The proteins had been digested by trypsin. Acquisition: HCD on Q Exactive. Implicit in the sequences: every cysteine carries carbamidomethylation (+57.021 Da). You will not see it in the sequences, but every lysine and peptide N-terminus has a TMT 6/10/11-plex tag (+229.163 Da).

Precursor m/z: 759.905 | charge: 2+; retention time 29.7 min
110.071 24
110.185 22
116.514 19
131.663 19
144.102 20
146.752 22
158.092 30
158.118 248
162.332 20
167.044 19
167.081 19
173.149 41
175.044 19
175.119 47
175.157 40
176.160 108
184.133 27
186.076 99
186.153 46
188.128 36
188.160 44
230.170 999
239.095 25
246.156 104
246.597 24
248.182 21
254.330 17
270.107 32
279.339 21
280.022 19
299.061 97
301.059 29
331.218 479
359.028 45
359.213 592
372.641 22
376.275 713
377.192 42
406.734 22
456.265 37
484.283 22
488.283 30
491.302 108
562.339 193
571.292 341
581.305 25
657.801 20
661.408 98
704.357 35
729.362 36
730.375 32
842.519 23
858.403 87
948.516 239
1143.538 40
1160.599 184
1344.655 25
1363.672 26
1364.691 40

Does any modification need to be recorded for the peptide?
The answer is no.

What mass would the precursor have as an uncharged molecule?
Subtract 1.00728 from the m/z and multiply the result by 2: 1517.795 Da.

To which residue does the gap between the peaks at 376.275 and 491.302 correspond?
Spacing 115.027 -> aspartate (D), residue mass 115.027.

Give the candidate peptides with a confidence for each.
EPDGTEVADK
Estimated probability: 0.99
Other candidates: none in contention

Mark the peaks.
{"230.170": "tag ion", "270.107": "internal PDG", "331.218": "a1", "359.213": "b1", "376.275": "y1", "456.265": "b2", "491.302": "y2", "562.339": "y3", "571.292": "b3", "661.408": "y4", "729.362": "b5", "858.403": "b6", "948.516": "y7", "1143.538": "b9", "1160.599": "y9"}